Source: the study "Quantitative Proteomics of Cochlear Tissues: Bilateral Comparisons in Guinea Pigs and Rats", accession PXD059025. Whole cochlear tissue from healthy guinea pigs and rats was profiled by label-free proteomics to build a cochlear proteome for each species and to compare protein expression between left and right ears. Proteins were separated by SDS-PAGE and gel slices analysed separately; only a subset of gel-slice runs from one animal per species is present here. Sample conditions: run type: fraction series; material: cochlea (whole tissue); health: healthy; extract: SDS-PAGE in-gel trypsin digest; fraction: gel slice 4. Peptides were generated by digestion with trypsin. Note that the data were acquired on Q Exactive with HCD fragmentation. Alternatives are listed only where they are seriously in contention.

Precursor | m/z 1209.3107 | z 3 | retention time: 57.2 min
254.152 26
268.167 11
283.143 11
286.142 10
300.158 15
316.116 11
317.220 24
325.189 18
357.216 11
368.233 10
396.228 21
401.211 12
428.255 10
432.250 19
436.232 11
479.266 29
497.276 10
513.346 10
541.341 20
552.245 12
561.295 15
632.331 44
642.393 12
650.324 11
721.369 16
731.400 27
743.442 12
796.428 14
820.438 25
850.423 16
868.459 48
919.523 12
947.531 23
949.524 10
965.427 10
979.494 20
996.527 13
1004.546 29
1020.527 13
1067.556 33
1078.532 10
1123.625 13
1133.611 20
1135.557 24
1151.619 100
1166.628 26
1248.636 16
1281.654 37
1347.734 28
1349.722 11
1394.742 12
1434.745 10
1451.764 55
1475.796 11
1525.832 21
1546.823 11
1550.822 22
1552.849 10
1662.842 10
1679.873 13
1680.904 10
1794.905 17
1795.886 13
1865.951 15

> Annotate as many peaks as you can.
y3 = 317.220, y4 = 432.250, y5 = 561.295, y6 = 632.331, y7 = 731.400, y8 = 868.459, y9 = 996.527, y10 = 1067.556, y11 = 1166.628, y12 = 1281.654, y13 = 1394.742, y14 = 1451.764, y15 = 1550.822, y16 = 1679.873, y17 = 1794.905, y18 = 1865.951, b3 = 357.216, b4 = 428.255, b5 = 541.341, b6 = 642.393, b7 = 743.442, b9 = 947.531, b10 = 1004.546, b11 = 1151.619, b13 = 1347.734, b15 = 1475.796, b16 = 1546.823, y9-17 = 979.494, y14-17 = 1434.745, y16-17 = 1662.842, b11-18 = 1133.611, a5 = 513.346, a11 = 1123.625, internal-PVG = 254.152, internal-EVG = 286.142, internal-LDA = 300.158, internal-ADE = 316.116, internal-PVGA = 325.189, internal-PVGAA = 396.228, internal-VAQH = 436.232, internal-PVGAAT = 497.276

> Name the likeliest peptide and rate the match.
KLDALTTGFGFPVGAATLADEVGIDVAQHVAEDLGK
Chance of being right: 0.99
Not ruled out: none close

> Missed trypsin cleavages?
After K1; 1 in total.

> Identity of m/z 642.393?
The ion observed at m/z 642.393 is b6. It represents the first 6 residues (KLDALT), charge 1+.

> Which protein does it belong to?
Trifunctional enzyme subunit alpha, mitochondrial (Hadha, Q64428, Rattus norvegicus), residues 570 to 605.

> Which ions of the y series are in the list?
y3, y4, y5, y6, y7, y8, y9, y10, y11, y12, y13, y14, y15, y16, y17 and y18.